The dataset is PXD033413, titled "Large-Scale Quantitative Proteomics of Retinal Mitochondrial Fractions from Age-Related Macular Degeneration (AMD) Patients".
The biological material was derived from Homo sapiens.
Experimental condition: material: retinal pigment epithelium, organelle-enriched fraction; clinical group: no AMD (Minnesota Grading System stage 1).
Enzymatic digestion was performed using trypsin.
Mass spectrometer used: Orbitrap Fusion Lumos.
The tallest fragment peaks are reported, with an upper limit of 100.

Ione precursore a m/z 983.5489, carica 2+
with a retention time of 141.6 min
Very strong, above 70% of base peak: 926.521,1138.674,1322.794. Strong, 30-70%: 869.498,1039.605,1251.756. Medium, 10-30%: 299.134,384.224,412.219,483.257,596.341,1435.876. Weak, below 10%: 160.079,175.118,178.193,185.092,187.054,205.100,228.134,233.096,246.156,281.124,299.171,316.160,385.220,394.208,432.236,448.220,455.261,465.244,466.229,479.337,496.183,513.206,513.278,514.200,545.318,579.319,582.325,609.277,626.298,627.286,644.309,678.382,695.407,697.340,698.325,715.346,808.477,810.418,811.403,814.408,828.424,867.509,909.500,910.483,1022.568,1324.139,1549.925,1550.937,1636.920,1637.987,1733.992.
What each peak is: 175.118 y1, 246.156 y2, 432.236 y3, 545.318 y4, 869.498 y7, 926.521 y8, 1039.605 y9, 1138.674 y10, 1251.756 y11, 1322.794 y12, 1435.876 y13, 1549.925 y14, 1733.992 y16, 867.509 y16^2, 233.096 b2, 644.309 b6, 715.346 b7, 828.424 b8, 514.200 b5-NH3, 626.298 b6-H2O, 627.286 b6-NH3, 697.340 b7-H2O, 810.418 b8-H2O, 811.403 b8-NH3, 1022.568 b10-H2O, 205.100 a2, 185.092 int PS, 228.134 int NI, 281.124 int PSN-H2O, 299.134 int PSN, 299.171 int NIA, 412.219 int PSNI, 483.257 int PSNIA, 596.341 int PSNIAI, 1550.937 y14 13C
Interpretation: MTPSNIAIVLGPNLLWAR, 99%
Molecular formula: C90H148N24O23S
Precursor error: -1.9 ppm
Matched intensity: 84%
Cleavages seen: 13 of 17
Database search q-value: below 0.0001
Protein: Rho GTPase-activating protein 17 (ARHGAP17, Q68EM7)
Residues: 394-411
Observed mass: 1965.083 Da
Order not fixed by the main ion series: M1-T2, P3-S4, P12-L14